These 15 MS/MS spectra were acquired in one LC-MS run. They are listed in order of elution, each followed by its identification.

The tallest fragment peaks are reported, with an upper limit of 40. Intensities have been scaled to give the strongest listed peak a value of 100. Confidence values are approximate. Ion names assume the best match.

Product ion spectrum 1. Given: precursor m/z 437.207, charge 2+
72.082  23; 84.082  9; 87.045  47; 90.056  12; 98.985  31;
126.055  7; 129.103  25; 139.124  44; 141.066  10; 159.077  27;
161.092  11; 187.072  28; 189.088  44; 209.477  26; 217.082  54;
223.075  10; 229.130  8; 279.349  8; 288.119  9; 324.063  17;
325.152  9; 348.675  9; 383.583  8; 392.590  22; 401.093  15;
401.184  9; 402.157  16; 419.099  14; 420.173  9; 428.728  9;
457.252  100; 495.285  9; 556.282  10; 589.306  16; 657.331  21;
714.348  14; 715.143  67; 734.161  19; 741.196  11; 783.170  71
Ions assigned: [(90.056, "y(1)+"), (457.252, "y(5)+"), (229.130, "y(5)++"), (657.331, "y(7)+"), (217.082, "b(2)+"), (288.119, "b(3)+"), (189.088, "a(2)+")]
Hits:
* SEAEPGRGA (confidence 90%)
Modified residues: none | Theoretical neutral mass: 872.3988 Da | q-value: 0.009

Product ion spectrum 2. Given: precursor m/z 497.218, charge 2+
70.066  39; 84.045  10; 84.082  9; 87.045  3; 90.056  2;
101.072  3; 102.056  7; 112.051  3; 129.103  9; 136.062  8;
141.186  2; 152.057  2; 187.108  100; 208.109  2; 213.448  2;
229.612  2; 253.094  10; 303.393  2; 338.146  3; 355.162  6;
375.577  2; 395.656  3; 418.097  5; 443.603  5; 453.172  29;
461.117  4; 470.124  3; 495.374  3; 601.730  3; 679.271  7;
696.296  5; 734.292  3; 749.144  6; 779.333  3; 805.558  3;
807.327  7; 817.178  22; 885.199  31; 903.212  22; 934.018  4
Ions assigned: [(90.056, "y(1)+"), (187.108, "y(2)+"), (338.146, "b(3)+"), (453.172, "b(4)+"), (679.271, "b(6)+"), (807.327, "b(7)+"), (395.656, "b(7)-NH3++"), (779.333, "a(7)+"), (253.094, "HD internal"), (355.162, "PEQ internal"), (70.066, "imm. P"), (84.045, "imm. E-H2O"), (101.072, "imm. Q"), (102.056, "imm. E")]
Hits:
* AEHDPEQPA (confidence 99%)
Modified residues: none | Theoretical neutral mass: 992.4199 Da | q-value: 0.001

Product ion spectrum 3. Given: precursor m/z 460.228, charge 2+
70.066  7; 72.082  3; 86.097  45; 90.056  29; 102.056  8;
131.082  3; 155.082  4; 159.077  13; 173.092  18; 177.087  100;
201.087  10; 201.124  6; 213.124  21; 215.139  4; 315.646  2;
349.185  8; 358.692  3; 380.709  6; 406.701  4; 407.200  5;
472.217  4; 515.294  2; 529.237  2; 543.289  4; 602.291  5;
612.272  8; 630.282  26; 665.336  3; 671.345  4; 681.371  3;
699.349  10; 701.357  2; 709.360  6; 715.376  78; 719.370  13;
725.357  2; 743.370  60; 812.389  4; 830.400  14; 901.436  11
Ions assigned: [(90.056, "y(1)+"), (177.087, "y(2)+"), (719.370, "y(7)+"), (201.087, "b(2)+"), (472.217, "b(4)+"), (529.237, "b(5)+"), (630.282, "b(6)+"), (315.646, "b(6)++"), (743.370, "b(7)+"), (830.400, "b(8)+"), (159.077, "y(2)-H2O+"), (701.357, "y(7)-H2O+"), (612.272, "b(6)-H2O+"), (725.357, "b(7)-H2O+"), (812.389, "b(8)-H2O+"), (406.701, "b(8)-H2O++"), (173.092, "a(2)+"), (602.291, "a(6)+"), (715.376, "a(7)+"), (201.124, "LS internal"), (215.139, "TL internal"), (86.097, "imm. L/I"), (102.056, "imm. E")]
Hits:
* AEDRGTLSA (confidence 99%)
Modified residues: none | Theoretical neutral mass: 918.4407 Da | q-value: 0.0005

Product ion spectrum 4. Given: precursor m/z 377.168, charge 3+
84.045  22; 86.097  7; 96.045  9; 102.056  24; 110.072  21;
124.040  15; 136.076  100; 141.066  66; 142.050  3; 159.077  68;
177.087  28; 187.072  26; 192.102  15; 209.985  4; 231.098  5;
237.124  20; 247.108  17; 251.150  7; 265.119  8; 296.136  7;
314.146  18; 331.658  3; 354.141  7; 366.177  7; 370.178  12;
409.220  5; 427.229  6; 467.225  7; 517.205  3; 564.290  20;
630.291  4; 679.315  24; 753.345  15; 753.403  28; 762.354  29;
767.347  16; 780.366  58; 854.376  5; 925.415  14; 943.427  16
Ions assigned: [(177.087, "y(2)+"), (314.146, "y(3)+"), (427.229, "y(4)+"), (564.290, "y(5)+"), (679.315, "y(6)+"), (780.366, "y(7)+"), (943.427, "y(8)+"), (187.072, "b(2)+"), (296.136, "y(3)-H2O+"), (409.220, "y(4)-H2O+"), (762.354, "y(7)-H2O+"), (925.415, "y(8)-H2O+"), (159.077, "a(2)+"), (237.124, "YT-CO internal"), (247.108, "YT-H2O internal"), (251.150, "HL internal"), (265.119, "YT internal"), (354.141, "TDH internal"), (366.177, "DHL internal"), (467.225, "TDHL internal"), (517.205, "YTDH internal"), (84.045, "imm. E-H2O"), (86.097, "imm. L/I"), (102.056, "imm. E"), (110.072, "imm. H"), (136.076, "imm. Y")]
Hits:
* GEYTDHLHSA (confidence 99%)
Modified residues: none | Theoretical neutral mass: 1128.4836 Da | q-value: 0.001

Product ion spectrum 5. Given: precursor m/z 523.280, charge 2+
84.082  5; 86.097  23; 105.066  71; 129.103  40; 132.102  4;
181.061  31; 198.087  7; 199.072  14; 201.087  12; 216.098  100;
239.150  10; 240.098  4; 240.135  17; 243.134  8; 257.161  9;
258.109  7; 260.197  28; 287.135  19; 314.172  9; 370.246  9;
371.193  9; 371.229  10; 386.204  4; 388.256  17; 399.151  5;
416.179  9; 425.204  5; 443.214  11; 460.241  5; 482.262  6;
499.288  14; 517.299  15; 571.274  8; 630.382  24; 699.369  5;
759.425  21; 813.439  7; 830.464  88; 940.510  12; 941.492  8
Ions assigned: [(132.102, "y(1)+"), (260.197, "y(2)+"), (388.256, "y(3)+"), (517.299, "y(4)+"), (630.382, "y(5)+"), (759.425, "y(6)+"), (830.464, "y(7)+"), (216.098, "b(2)+"), (287.135, "b(3)+"), (416.179, "b(4)+"), (370.246, "y(3)-H2O+"), (371.229, "y(3)-NH3+"), (499.288, "y(4)-H2O+"), (813.439, "y(7)-NH3+"), (940.510, "y(8)-H2O+"), (941.492, "y(8)-NH3+"), (198.087, "b(2)-H2O+"), (199.072, "b(2)-NH3+"), (399.151, "b(4)-NH3+"), (201.087, "AE internal"), (240.098, "EQ-H2O internal"), (243.134, "EI internal"), (257.161, "QK internal"), (258.109, "EQ internal"), (314.172, "AEI internal"), (371.193, "IEQ internal"), (386.204, "EQK internal"), (443.214, "AEIE internal"), (84.082, "imm. K-NH3"), (86.097, "imm. L/I")]
Hits:
* SQAEIEQKI (confidence 99%)
Modified residues: none | Theoretical neutral mass: 1044.5451 Da | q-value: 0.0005

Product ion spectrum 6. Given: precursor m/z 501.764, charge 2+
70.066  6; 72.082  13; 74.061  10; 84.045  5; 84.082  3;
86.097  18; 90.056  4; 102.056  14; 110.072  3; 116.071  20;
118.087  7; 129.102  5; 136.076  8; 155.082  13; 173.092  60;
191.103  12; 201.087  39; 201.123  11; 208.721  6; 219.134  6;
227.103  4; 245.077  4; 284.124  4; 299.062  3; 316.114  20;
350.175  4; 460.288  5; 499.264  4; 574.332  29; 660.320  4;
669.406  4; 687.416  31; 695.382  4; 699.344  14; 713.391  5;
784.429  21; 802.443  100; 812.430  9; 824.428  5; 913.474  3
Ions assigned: [(90.056, "y(1)+"), (191.103, "y(2)+"), (460.288, "y(4)+"), (574.332, "y(5)+"), (687.416, "y(6)+"), (802.443, "y(7)+"), (201.087, "b(2)+"), (316.114, "b(3)+"), (699.344, "b(6)+"), (350.175, "b(6)++"), (812.430, "b(7)+"), (913.474, "b(8)+"), (669.406, "y(6)-H2O+"), (784.429, "y(7)-H2O+"), (173.092, "a(2)+"), (245.077, "ED internal"), (499.264, "DLNR internal"), (74.061, "imm. T"), (84.045, "imm. E-H2O"), (86.097, "imm. L/I"), (102.056, "imm. E")]
Hits:
* AEDLNRLTA (confidence 99%)
Modified residues: none | Theoretical neutral mass: 1001.5142 Da | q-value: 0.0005

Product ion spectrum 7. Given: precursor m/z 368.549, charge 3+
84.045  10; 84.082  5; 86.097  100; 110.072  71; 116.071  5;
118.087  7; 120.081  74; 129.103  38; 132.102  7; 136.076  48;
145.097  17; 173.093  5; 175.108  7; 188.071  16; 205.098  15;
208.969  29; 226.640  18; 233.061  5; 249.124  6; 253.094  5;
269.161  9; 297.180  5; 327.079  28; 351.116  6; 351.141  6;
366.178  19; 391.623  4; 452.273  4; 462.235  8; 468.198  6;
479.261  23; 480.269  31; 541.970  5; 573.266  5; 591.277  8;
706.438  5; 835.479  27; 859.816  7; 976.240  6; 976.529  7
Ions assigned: [(132.102, "y(1)+"), (269.161, "y(2)+"), (480.269, "b(4)+"), (297.180, "b(5)++"), (706.438, "b(6)+"), (835.479, "b(7)+"), (452.273, "a(4)+"), (84.045, "imm. E-H2O"), (86.097, "imm. L/I"), (110.072, "imm. H")]
Hits:
* RVSHLIEHL (confidence 99%)
Modified residues: none | Theoretical neutral mass: 1102.6247 Da | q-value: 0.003

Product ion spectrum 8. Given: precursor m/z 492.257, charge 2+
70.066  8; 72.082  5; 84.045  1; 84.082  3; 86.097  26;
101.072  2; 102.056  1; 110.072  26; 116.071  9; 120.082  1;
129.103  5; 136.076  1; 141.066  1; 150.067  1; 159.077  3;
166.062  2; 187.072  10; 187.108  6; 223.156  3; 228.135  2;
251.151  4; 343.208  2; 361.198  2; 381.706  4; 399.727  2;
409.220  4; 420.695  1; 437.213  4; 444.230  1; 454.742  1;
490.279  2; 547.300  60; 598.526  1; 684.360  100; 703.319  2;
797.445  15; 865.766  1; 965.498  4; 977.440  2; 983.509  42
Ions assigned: [(116.071, "y(1)+"), (187.108, "y(2)+"), (343.208, "y(3)+"), (490.279, "y(4)+"), (547.300, "y(5)+"), (684.360, "y(6)+"), (797.445, "y(7)+"), (187.072, "b(2)+"), (437.213, "b(4)+"), (454.742, "y(8)-H2O++"), (159.077, "a(2)+"), (409.220, "a(4)+"), (983.509, "precursor+"), (223.156, "LH-CO internal"), (251.151, "LH internal"), (361.198, "GFR internal"), (70.066, "imm. P"), (84.045, "imm. E-H2O"), (86.097, "imm. L/I"), (102.056, "imm. E"), (110.072, "imm. H"), (120.082, "imm. F")]
Hits:
* GELHGFRAP (confidence 99%)
Modified residues: none | Theoretical neutral mass: 982.4985 Da | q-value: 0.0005

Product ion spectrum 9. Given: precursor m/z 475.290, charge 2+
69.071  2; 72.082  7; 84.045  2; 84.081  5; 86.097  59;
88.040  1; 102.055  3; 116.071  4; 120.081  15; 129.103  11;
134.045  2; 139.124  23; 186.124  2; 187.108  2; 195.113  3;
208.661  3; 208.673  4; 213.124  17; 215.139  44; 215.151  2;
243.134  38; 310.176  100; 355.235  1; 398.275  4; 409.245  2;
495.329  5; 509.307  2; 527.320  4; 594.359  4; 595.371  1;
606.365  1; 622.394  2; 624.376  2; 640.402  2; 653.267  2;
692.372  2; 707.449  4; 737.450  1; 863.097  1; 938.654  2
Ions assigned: [(116.071, "y(1)+"), (213.124, "y(2)+"), (310.176, "y(3)+"), (409.245, "y(4)+"), (594.359, "y(6)+"), (707.449, "y(7)+"), (243.134, "b(2)+"), (640.402, "b(6)+"), (737.450, "b(7)+"), (195.113, "y(2)-H2O+"), (622.394, "b(6)-H2O+"), (215.139, "a(2)+"), (186.124, "GK internal"), (398.275, "IGKV internal"), (72.082, "imm. V"), (84.045, "imm. E-H2O"), (84.081, "imm. K-NH3"), (86.097, "imm. L/I"), (102.055, "imm. E")]
Hits:
* IEIGKVPPP (confidence 99%)
Modified residues: none | Theoretical neutral mass: 948.5644 Da | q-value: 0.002

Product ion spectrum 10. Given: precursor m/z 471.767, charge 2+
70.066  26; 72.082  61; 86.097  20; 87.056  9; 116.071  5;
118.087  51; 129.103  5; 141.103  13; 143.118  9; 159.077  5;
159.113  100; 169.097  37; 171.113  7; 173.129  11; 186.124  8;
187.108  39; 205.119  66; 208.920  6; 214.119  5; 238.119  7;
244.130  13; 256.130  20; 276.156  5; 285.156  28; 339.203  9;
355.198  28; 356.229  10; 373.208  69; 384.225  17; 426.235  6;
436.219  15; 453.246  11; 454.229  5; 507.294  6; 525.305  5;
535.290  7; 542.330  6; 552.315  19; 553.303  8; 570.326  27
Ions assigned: [(118.087, "y(1)+"), (205.119, "y(2)+"), (276.156, "y(3)+"), (373.208, "y(4)+"), (187.108, "b(2)+"), (244.130, "b(3)+"), (570.326, "b(6)+"), (355.198, "y(4)-H2O+"), (169.097, "b(2)-H2O+"), (339.203, "b(4)-H2O+"), (453.246, "b(5)-H2O+"), (454.229, "b(5)-NH3+"), (552.315, "b(6)-H2O+"), (553.303, "b(6)-NH3+"), (159.113, "a(2)+"), (542.330, "a(6)+"), (143.118, "GL-CO internal"), (159.077, "AS internal"), (171.113, "GL internal"), (186.124, "NV-CO internal"), (214.119, "NV internal"), (238.119, "PAS-H2O internal"), (256.130, "PAS internal"), (285.156, "GLN internal"), (384.225, "VGLN internal"), (70.066, "imm. P"), (72.082, "imm. V"), (86.097, "imm. L/I"), (87.056, "imm. N")]
Hits:
* SVGLNVPASV (confidence 99%)
Modified residues: none | Theoretical neutral mass: 941.5182 Da | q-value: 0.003

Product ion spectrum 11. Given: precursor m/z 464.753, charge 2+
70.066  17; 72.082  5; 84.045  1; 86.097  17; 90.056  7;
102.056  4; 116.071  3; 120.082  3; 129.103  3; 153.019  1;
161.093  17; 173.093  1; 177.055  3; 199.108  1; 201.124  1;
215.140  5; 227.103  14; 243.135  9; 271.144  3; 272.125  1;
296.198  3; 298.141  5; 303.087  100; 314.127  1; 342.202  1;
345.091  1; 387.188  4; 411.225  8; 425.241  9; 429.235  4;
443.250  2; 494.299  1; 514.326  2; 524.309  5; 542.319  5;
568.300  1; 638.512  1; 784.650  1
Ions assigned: [(90.056, "y(1)+"), (161.093, "y(2)+"), (387.188, "y(4)+"), (243.135, "b(2)+"), (342.202, "b(3)+"), (429.235, "b(4)+"), (542.319, "b(5)+"), (272.125, "y(3)-H2O+"), (411.225, "b(4)-H2O+"), (524.309, "b(5)-H2O+"), (215.140, "a(2)+"), (514.326, "a(5)+"), (298.141, "PEA internal"), (70.066, "imm. P"), (72.082, "imm. V"), (84.045, "imm. E-H2O"), (86.097, "imm. L/I"), (102.056, "imm. E")]
Hits:
* IEVSLPEAA (confidence 99%)
Modified residues: none | Theoretical neutral mass: 927.4913 Da | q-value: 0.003

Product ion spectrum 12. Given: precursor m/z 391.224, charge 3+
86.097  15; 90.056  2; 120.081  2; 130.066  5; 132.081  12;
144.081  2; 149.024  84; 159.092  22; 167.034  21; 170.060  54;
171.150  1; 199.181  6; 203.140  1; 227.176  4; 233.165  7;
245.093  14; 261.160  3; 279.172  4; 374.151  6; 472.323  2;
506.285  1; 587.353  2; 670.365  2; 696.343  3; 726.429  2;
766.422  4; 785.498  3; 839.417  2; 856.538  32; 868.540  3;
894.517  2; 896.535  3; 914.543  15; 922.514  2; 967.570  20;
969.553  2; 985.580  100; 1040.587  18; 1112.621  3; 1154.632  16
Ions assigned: [(90.056, "y(1)+"), (203.140, "y(2)+"), (472.323, "y(4)+"), (587.353, "y(5)+"), (856.538, "y(7)+"), (985.580, "y(8)+"), (726.429, "y(6)-NH3+"), (967.570, "y(8)-H2O+"), (839.417, "b(6)-NH3+"), (86.097, "imm. L/I"), (159.092, "imm. W")]
Hits:
* WEIRDRLLA (confidence 99%)
Modified residues: none | Theoretical neutral mass: 1170.6509 Da | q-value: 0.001

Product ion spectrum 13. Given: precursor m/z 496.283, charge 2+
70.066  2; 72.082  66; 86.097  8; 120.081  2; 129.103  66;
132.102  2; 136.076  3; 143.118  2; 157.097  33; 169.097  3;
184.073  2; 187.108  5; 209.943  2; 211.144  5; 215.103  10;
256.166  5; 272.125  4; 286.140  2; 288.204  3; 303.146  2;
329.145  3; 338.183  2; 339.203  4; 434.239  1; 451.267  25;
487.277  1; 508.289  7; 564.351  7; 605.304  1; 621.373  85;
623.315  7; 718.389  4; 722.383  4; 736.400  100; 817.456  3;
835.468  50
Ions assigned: [(132.102, "y(1)+"), (288.204, "y(2)+"), (451.267, "y(3)+"), (564.351, "y(4)+"), (621.373, "y(5)+"), (736.400, "y(6)+"), (835.468, "y(7)+"), (157.097, "b(2)+"), (256.166, "b(3)+"), (434.239, "y(3)-NH3+"), (718.389, "y(6)-H2O+"), (817.456, "y(7)-H2O+"), (129.103, "a(2)+"), (487.277, "precursor-H2O++"), (187.108, "VD-CO internal"), (215.103, "VD internal"), (272.125, "VDG internal"), (286.140, "DGI internal"), (72.082, "imm. V"), (86.097, "imm. L/I"), (136.076, "imm. Y")]
Hits:
* GVVDGIYRL (confidence 99%)
Modified residues: none | Theoretical neutral mass: 990.5498 Da | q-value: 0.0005

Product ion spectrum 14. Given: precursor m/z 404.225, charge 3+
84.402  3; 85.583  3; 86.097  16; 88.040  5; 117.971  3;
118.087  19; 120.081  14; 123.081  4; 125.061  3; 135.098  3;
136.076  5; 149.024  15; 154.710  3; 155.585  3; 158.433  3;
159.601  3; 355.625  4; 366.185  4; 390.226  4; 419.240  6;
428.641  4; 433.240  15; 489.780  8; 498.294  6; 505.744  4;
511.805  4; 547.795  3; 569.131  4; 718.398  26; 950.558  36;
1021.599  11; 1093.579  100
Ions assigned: [(118.087, "y(1)+"), (718.398, "b(5)+"), (433.240, "b(6)++"), (489.780, "b(7)++"), (1093.579, "b(8)+"), (86.097, "imm. L/I"), (88.040, "imm. D"), (120.081, "imm. F"), (136.076, "imm. Y")]
Hits:
* REYLRFLDV (confidence 95%)
Modified residues: none | Theoretical neutral mass: 1209.6506 Da | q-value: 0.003

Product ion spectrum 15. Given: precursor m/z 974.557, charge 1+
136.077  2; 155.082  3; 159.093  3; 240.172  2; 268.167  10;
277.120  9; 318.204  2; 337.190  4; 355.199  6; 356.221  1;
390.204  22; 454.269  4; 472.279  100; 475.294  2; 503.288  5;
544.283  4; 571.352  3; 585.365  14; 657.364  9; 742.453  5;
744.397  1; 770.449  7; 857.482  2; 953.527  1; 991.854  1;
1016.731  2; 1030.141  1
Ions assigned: [(318.204, "y(3)+"), (472.279, "y(5)+"), (585.365, "y(6)+"), (277.120, "b(2)+"), (390.204, "b(3)+"), (503.288, "b(4)+"), (657.364, "b(6)+"), (770.449, "b(7)+"), (857.482, "b(8)+"), (454.269, "y(5)-H2O+"), (475.294, "a(4)+"), (742.453, "a(7)+"), (155.082, "PG internal"), (268.167, "LPG internal"), (355.199, "PGLS internal"), (356.221, "EIL internal")]
Hits:
* FEILPGLSV (confidence 99%)
Modified residues: none | Theoretical neutral mass: 973.5484 Da | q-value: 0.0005

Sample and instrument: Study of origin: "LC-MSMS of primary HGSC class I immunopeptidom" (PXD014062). The sample originates from Homo sapiens. Experimental condition: material: ovarian tumor tissue; clinical group: high-grade serous ovarian carcinoma; extract: MHC class I immunoprecipitated peptides (W6/32). The workflow contained no protease digestion step. Instrument for these spectra: Q Exactive HF.